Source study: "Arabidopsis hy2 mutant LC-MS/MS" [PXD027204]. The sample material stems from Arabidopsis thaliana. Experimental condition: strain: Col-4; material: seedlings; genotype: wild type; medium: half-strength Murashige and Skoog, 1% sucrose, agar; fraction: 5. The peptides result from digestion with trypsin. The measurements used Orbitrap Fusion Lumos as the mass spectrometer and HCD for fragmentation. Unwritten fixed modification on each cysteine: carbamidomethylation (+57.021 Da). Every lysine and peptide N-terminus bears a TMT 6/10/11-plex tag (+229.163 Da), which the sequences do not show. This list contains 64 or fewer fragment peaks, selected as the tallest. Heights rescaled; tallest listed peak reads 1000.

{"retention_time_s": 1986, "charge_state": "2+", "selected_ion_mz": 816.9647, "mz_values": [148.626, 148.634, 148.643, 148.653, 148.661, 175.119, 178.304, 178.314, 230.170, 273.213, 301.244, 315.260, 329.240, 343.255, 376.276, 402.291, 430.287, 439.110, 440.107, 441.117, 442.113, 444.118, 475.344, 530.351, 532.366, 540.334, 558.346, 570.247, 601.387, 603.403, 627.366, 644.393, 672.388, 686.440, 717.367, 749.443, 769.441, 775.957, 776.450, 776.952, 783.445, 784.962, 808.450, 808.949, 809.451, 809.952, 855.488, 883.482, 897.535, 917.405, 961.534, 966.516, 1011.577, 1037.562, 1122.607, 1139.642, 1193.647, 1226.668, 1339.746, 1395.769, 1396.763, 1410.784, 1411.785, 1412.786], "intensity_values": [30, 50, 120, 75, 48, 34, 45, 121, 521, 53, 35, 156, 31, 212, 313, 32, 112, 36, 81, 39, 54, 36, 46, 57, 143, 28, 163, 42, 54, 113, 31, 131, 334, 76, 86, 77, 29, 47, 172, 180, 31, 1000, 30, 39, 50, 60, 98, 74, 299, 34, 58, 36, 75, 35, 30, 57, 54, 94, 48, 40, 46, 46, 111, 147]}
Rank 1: LSQNPNM(ox)AGVK, 99%
Calculated monoisotopic mass: 1631.9071 Da | Explained intensity: 68% | Bond coverage: 10 of 10 | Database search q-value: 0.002
Annotated peaks: 230.170 (cleaved tag), 315.260 (a1), 343.255 (b1), 376.276 (y1), 402.291 (a2), 430.287 (b2), 475.344 (y2), 530.351 (a3), 532.366 (y3), 540.334 (b3-H2O), 558.346 (b3), 603.403 (y4), 644.393 (a4), 672.388 (b4), 686.440 (y5-CH4SO), 769.441 (b5), 784.962 (precursor-CH4SO 2+), 808.450 (precursor-NH3 2+), 808.949 (precursor-NH3 2+ isotope), 809.451 (precursor-NH3 2+ 2nd isotope), 809.952 (precursor-NH3 2+ 3rd isotope), 855.488 (a6), 883.482 (b6), 897.535 (y7-CH4SO), 961.534 (y7), 966.516 (b7-CH4SO), 1011.577 (y8-CH4SO), 1037.562 (b8-CH4SO), 1139.642 (y9-CH4SO), 1193.647 (b10-CH4SO), 1226.668 (y10-CH4SO)